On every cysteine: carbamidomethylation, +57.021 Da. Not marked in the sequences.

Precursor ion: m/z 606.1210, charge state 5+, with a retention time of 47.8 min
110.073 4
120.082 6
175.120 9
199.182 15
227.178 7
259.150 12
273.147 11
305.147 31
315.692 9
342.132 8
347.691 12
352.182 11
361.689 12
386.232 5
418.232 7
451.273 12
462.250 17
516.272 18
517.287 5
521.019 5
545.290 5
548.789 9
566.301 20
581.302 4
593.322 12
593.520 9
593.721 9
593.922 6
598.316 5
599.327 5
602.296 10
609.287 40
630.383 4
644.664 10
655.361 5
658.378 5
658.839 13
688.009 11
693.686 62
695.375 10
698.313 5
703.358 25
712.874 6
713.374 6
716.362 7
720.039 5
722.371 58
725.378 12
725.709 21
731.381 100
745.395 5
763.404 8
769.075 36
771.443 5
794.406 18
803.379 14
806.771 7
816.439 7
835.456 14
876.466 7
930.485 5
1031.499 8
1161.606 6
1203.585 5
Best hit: ARSFM(+15.99)ILIFTRKDDLGDTNLHDYLR, 99%
PTMs: oxidation on M5; Molecular formula: C134H212N38O40S; Error: +8.0 ppm; Intensity explained: 70%; Protein: GTPase IMAP family member 4 (GIMAP4, Q9NUV9); Residues: 145-169; Taxon: Homo sapiens; Measured neutral mass: 3025.569 Da; Residues whose order the peaks leave open: A1-F4, T10-D14, G16-D17, Y23-L24
What each peak is: H immonium = 110.073, F immonium = 120.082, y1 = 175.120, int. IL-CO = 199.182, int. IL = 227.178, b5^2 = 305.147, y5^2 = 352.182, b6^2 = 361.689, b7^2 = 418.232, y3 = 451.273, b4 = 462.250, y8^2 = 516.272, b5-CH4SO = 545.290, y4 = 566.301, precursor-CH4SO^5 = 593.322, precursor-CH4SO^5 M+1 = 593.520, precursor-CH4SO^5 M+2 = 593.721, precursor-CH4SO^5 M+3 = 593.922, y10^2 = 602.296, b5 = 609.287, y16^3 = 644.664, y11^2 = 658.839, y17^3 = 693.686, y5 = 703.358, b6 = 722.371, y18^3 = 731.381, y19^3 = 769.075, y20^3 = 806.771, y6 = 816.439, b7 = 835.456, y7 = 930.485, y10 = 1203.585

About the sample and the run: The sample was taken from Homo sapiens. The digest was prepared with trypsin. Peptides were fragmented with HCD.